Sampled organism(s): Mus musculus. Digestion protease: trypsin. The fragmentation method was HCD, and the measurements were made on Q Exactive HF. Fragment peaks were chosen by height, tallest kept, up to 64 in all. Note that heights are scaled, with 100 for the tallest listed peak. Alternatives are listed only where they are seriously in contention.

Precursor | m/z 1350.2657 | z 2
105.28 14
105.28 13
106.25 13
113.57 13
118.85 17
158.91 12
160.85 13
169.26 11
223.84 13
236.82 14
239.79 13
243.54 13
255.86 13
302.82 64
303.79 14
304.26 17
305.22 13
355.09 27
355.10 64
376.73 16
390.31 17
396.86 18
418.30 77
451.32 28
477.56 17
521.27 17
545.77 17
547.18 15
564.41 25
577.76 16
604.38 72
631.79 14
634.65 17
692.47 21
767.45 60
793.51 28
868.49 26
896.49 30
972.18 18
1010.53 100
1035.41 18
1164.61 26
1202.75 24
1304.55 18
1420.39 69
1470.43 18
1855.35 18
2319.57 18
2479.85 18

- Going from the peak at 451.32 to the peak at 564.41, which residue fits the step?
  A difference of 113.09 is observed; it matches leucine or isoleucine (L/I), residue mass 113.08.

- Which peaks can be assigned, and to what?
  451.32	y_1 +K[+304.2071]
564.41	y_2 +L
692.47	y_3 +Q
793.51	y_4 +T
1202.75	y_8
418.30	b_1 +[+304.2071]-L
604.38	b_2 +W
767.45	b_3 +Y
896.49	b_4 +E
1010.53	b_5 +N
1164.61	b_7 +PG
390.31	a_1
868.49	a_4
305.22	tag ion

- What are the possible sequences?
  {"[+304.2071]-LWYENPGVFSPAQLTQLK[+304.2071]": 0.99}

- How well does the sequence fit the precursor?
  Calculated m/z 1350.2563 implies an error of +7.0 ppm.

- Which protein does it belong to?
  Peroxidasin homolog (Pxdn, Q3UQ28), residues 1246 to 1263.

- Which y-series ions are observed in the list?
  y1, y2, y3, y4 and y8.